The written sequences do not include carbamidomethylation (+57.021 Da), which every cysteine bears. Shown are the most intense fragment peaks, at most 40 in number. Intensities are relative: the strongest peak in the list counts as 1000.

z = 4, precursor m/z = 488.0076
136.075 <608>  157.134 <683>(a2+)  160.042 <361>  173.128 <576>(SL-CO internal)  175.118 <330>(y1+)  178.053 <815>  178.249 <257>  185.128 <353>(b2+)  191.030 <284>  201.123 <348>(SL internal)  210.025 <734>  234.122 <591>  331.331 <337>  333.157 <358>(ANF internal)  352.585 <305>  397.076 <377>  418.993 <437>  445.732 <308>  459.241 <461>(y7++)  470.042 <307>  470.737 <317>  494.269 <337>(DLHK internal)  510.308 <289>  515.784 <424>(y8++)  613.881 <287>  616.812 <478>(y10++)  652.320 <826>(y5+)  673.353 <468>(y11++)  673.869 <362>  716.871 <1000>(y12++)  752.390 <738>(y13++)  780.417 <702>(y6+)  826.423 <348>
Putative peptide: LANFASLSDLHKFCLGR
Assignment confidence: confident, 99%
Other candidates: none close
Modified residues: only the fixed ones | Formula: C87H137N25O24S | Matched intensity: 52% | From protein: Acyl-coenzyme A diphosphatase NUDT19 (NUDT19, A8MXV4) | Location: 267-283 | Protein's organism: Homo sapiens | Observed mass: 1948.001 Da | Stretches of unproven order: L1-A2, N3-F4, S8-D9, F13-G16

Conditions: Organisms in this study: Homo sapiens and Mus musculus. The protease here was trypsin. Spectra from Q Exactive.